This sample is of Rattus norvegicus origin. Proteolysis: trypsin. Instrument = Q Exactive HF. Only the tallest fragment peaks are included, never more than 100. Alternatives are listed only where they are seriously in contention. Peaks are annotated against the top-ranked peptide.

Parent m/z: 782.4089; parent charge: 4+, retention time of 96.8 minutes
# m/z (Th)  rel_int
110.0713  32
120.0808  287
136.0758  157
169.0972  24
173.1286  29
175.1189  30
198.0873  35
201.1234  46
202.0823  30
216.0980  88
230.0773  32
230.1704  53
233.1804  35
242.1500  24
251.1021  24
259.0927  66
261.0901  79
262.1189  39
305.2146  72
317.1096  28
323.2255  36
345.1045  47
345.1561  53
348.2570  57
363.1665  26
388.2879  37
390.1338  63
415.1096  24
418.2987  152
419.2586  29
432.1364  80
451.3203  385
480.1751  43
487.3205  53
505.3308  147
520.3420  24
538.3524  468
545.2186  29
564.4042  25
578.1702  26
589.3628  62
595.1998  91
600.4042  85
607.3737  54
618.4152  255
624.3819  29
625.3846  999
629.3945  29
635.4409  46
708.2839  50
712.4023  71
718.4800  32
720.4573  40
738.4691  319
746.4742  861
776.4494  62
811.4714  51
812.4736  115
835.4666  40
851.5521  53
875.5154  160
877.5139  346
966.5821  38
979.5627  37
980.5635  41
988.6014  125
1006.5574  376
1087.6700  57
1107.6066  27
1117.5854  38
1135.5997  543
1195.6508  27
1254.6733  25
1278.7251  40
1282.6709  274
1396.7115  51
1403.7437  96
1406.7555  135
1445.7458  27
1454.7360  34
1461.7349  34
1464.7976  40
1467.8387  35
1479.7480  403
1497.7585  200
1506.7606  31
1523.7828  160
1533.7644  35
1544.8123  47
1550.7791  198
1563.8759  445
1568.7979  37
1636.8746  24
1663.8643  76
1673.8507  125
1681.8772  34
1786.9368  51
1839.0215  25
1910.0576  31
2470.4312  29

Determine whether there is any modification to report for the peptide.
Yes; a TMTpro tag on the N-terminus and a TMTpro tag on K22.

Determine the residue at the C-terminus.
The residue is lysine (K).

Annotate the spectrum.
y1 +K[TMTpro]	451.3203
y2 +S	538.3524
y3 +S	625.3846
y4 +L	738.4691
y5 +L	851.5521
y6 +D	966.5821
y8 +ND	1195.6508
y10 +YS	1445.7458
b1 +[TMTpro]-I	418.2987
b2 +S	505.3308
b3 +L	618.4152
b4 +Q	746.4742
b5 +M	877.5139
b6 +E	1006.5574
b7 +E	1135.5997
b8 +F	1282.6709
b9 +N	1396.7115
b10 +T	1497.7585
b11 +A	1568.7979
b12 +I	1681.8772
y2-H2O	520.3420
y3-H2O	607.3737
y4-H2O	720.4573
b2-H2O	487.3205
b3-H2O	600.4042
b7-H2O	1117.5854
b10-H2O	1479.7480
b11-H2O	1550.7791
b12-H2O	1663.8643
a4	718.4800
a7	1107.6066
a8	1254.6733
SL-CO internal	173.1286
NT-H2O internal	198.0873
SL internal	201.1234
SN internal	202.0823
NT internal	216.0980
ND internal	230.0773
LQ internal	242.1500
YS internal	251.1021
EE internal	259.0927
ME internal	261.0901
FN internal	262.1189
SND internal	317.1096
NDD internal	345.1045
FNT-H2O internal	345.1561
FNT internal	363.1665
MEE internal	390.1338
SNDD internal	432.1364
YSND internal	480.1751
imm F	120.0808
imm Y	136.0758
whole tag	305.2146

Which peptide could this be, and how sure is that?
{"[TMTpro]-ISLQMEEFNTAIYSNDDLLSSK[TMTpro]": "almost certain"}

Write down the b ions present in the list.
b1, b2, b3, b4, b5, b6, b7, b8, b9, b10, b11 and b12.

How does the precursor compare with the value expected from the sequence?
The deviation from the calculated m/z of 782.4095 is -0.7 ppm.